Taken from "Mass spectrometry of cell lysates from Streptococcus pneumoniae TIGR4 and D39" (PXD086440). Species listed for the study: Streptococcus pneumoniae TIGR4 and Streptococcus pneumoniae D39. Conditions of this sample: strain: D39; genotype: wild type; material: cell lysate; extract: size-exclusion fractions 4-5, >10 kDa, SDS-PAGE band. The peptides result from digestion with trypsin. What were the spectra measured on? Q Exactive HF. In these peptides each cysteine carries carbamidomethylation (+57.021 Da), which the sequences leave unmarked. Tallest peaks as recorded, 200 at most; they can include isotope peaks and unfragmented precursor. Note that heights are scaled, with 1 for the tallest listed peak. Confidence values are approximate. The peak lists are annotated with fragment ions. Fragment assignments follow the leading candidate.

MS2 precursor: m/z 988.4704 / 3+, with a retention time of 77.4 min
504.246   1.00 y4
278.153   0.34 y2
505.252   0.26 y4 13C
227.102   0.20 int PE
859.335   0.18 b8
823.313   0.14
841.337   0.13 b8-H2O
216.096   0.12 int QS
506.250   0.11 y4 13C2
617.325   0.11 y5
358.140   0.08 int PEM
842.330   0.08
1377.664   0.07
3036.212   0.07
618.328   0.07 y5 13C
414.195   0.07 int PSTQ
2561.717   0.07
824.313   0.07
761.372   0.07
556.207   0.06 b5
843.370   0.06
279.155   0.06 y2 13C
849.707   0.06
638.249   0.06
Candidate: SDEHSTTTPSTQSQVDFATNVLIPEMK - low, 60%
Neutral mass: 2962.389 Da